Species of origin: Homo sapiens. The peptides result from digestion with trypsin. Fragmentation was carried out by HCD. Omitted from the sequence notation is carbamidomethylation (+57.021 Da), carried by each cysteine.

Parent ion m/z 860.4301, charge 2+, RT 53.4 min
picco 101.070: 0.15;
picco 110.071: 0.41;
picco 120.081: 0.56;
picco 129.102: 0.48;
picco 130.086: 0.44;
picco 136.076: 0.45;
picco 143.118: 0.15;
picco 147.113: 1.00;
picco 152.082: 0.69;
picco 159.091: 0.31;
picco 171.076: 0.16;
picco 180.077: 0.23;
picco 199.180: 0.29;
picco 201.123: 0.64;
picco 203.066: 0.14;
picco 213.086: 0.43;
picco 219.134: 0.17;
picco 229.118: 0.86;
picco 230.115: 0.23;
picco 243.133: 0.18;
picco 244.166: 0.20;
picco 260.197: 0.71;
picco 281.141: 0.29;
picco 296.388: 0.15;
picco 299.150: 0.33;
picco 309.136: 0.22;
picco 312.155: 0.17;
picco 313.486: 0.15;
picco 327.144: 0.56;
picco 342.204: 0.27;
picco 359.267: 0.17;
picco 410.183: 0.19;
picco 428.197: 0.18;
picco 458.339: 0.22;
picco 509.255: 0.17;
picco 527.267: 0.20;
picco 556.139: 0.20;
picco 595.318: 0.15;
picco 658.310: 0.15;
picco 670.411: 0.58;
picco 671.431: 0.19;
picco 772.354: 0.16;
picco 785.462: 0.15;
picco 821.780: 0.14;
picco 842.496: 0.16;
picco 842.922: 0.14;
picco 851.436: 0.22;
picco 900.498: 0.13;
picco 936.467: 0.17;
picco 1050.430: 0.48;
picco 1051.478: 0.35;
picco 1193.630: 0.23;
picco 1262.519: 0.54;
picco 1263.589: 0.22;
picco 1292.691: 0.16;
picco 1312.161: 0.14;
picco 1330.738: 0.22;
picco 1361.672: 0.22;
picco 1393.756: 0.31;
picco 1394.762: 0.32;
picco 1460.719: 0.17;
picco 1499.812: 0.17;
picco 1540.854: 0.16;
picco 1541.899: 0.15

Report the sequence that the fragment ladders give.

Precursor (2+) at m/z 860.4301: neutral mass 1718.846 Da.

Reading from the C-terminal end, the y series starts at water plus a proton (19.018):
y1 147.113: +128.095 = K
y2 260.197: +113.084 = L/I
y3 359.267: +99.070 = V
y4 458.339: +99.072 = V
y6 670.411: +212.072 = perhaps D + P (order unknown)
From the last y ion up to MH+: 1049.44 = an unread stretch

b ladder as read from the N-terminus, with a proton (1.007) as the base:
b1 180.077: +179.070 = H with the terminal +42.01
b2 327.144: +147.067 = F
b3 428.197: +101.053 = T
b4 527.267: +99.070 = V
b5 658.310: +131.043 = M
b6 772.354: +114.044 = N
b8 1050.430: +278.076 = perhaps D + Y, or M + M(+15.99) (order unknown)
b10 1262.519: +212.089 = perhaps D + P (order unknown)

Combined: (+42.01)-HFTVMN<gap 278.076><gap 212.089>VVLK. These steps give only the mass of each gap. Any L could be I.

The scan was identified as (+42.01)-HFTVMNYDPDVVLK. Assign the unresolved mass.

278.076 = YD (calculated 278.090)
212.089 = PD (calculated 212.080)
The peptide's calculated mass is 1718.834 Da.

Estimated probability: 90%
Identified fragments: 110.071: Imm-H, 120.081: Imm-F, 129.102: y1-18, 130.086: y1-17, 136.076: Imm-Y, 147.113: y1, 152.082: a1, 180.077: b1, 201.123: int. TV, 213.086: int. DP, 260.197: y2, 299.150: a2, 309.136: b2-18, 312.155: int. PDV, 327.144: b2, 359.267: y3, 410.183: b3-18, 428.197: b3, 458.339: y4, 509.255: b4-18, 527.267: b4, 658.310: b5, 670.411: y6, 772.354: b6, 1050.430: b8, 1262.519: b10